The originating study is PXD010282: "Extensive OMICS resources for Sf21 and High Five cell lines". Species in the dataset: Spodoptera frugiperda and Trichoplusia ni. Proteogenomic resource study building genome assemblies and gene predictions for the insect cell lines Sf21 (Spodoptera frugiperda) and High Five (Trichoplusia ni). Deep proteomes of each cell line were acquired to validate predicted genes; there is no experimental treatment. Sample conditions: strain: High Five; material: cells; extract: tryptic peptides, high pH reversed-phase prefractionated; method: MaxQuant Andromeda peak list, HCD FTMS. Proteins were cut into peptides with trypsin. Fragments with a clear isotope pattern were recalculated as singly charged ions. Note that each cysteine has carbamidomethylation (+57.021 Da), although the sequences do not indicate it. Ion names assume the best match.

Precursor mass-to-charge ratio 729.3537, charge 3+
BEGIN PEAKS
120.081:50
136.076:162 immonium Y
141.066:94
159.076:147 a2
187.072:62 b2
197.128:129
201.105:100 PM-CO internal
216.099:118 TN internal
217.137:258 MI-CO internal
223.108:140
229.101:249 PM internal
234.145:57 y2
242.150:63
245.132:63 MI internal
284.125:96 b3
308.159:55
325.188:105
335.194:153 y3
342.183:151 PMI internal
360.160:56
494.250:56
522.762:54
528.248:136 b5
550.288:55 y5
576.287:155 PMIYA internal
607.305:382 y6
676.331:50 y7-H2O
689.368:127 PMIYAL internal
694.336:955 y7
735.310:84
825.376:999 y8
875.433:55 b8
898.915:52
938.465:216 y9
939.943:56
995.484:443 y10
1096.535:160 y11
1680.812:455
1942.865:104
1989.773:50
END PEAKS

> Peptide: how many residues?
21 residues long.

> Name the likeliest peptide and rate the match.
GEPMIYALTNTGLMSGSQTSK, almost certain, 99%

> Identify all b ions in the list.
b2, b3, b5 and b8.

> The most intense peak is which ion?
m/z 825.376 is identified as y8, representing the last 8 residues (MSGSQTSK), charge 1+.